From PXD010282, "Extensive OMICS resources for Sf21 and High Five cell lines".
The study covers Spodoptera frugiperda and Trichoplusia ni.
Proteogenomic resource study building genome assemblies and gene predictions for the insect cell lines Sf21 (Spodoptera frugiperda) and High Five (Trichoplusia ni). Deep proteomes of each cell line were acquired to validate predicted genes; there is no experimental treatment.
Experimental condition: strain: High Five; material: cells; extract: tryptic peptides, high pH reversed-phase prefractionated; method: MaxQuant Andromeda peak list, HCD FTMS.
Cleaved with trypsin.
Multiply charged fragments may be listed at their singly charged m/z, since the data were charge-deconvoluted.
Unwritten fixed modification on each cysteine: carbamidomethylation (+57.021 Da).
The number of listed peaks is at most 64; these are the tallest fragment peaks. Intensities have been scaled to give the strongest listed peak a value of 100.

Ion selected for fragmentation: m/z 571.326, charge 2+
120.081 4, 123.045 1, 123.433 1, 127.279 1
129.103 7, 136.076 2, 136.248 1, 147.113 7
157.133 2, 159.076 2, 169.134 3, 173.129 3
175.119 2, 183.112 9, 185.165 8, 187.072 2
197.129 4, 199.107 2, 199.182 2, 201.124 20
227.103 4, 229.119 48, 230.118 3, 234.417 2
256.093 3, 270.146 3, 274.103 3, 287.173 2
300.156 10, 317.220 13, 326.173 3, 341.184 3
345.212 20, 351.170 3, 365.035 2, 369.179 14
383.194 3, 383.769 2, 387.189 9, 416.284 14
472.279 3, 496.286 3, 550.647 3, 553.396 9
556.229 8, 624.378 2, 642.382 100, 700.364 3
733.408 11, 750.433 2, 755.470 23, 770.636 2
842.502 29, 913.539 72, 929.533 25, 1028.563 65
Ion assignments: 147.113 = y1; 317.220 = y3; 416.284 = y4; 642.382 = y6; 755.470 = y7; 842.502 = y8; 913.539 = y9; 1028.563 = y10; 229.119 = b2; 300.156 = b3; 387.189 = b4; 129.103 = y1-H2O; 624.378 = y6-H2O; 369.179 = b4-H2O; 201.124 = a2; 159.076 = internal AS; 187.072 = internal DA; 199.107 = internal PE-CO; 227.103 = internal PE; 256.093 = internal DAS-H2O; 274.103 = internal DAS; 326.173 = internal PEV; 383.194 = internal PEVG
Top candidate: IDASLPEVGLK
Assignment confidence: 99%
Other candidates: none in contention
Taxon: Trichoplusia ni
Observed mass: 1140.637 Da
Stretches of unproven order: P6-E7, G9-L10